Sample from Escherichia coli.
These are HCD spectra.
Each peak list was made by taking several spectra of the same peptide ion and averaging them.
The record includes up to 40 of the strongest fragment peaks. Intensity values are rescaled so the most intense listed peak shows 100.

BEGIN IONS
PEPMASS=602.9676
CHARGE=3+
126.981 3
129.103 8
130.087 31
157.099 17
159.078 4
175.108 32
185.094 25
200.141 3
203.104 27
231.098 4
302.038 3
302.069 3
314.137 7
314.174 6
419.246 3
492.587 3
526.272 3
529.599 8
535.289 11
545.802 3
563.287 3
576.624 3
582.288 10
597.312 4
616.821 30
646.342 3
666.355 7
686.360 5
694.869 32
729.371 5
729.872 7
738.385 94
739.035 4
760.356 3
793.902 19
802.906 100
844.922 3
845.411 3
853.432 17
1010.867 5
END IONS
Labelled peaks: 802.906 is y14++, 738.385 is y13++, 175.108 is a2, 694.869 is y12++, 616.821 is y10++, 203.104 is b2, 185.094 is b2-H2O, 793.902 is y14-H2O++, 157.099 is internal GV, 853.432 is y15++, 535.289 is y9++, 129.103 is internal GV-CO, 729.872 is y13-NH3++, 314.137 is b3-H2O, 666.355 is y11++, 686.360 is y12-NH3++, 231.098 is internal TE, 845.411 is y15-NH3++ 13C, 419.246 is y3, 844.922 is y15-NH3++, 492.587 is y13+++
Possible sequences:
  TTESGVYSHGVNRFPR (very strong, 99%)
Modifications: none
Chemical formula: C78H119N25O25
Theoretical neutral mass: 1805.8809 Da
Protein: 2,3-diketo-L-gulonate reductase (dlgD, P37672)
Order not fixed by the main ion series: S8-R13, F14-R16